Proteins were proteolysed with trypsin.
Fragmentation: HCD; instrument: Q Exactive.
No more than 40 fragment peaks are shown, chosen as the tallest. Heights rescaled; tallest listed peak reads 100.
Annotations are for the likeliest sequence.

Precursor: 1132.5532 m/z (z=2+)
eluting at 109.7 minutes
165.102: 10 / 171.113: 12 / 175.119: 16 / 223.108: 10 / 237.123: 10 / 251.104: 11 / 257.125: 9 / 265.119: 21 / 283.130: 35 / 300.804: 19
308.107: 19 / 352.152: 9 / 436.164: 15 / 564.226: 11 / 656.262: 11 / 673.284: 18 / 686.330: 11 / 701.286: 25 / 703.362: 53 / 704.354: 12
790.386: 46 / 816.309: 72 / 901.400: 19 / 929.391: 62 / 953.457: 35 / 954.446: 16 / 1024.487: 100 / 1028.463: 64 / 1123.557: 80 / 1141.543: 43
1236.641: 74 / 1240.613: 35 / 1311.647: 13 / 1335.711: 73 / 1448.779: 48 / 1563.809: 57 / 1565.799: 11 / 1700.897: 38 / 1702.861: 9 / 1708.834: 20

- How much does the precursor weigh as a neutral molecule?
  By the relation M = (m/z − 1.00728) × 2, M is 2263.092 Da.

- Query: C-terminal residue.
  Arginine (R)

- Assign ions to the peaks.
  - y1+ +R, 175.119
- y6+, 703.362
- y7+ +S, 790.386
- y8+ +Y, 953.457
- y9+ +A, 1024.487
- y10+ +V, 1123.557
- y11+ +I, 1236.641
- y12+ +V, 1335.711
- y13+ +I, 1448.779
- y14+ +D, 1563.809
- y15+ +H, 1700.897
- b2+ +FC[Carbamidomethyl], 308.107
- b3+ +Q, 436.164
- b4+ +Q, 564.226
- b5+ +H, 701.286
- b6+ +D, 816.309
- b7+ +I, 929.391
- b8+ +V, 1028.463
- b9+ +I, 1141.543
- b10+ +V, 1240.613
- b11+ +A, 1311.647
- y6-NH3+, 686.330
- a5+, 673.284
- a7+, 901.400
- internal VA, 171.113
- internal YS-CO, 223.108
- internal YS, 251.104
- internal QQ, 257.125

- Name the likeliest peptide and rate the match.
  FC[Carbamidomethyl]QQHDIVIVAYSPLGTC[Carbamidomethyl]R
ID confidence: 99%
Close rivals: none in contention

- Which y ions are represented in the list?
  y1, y6, y7, y8, y9, y10, y11, y12, y13, y14 and y15.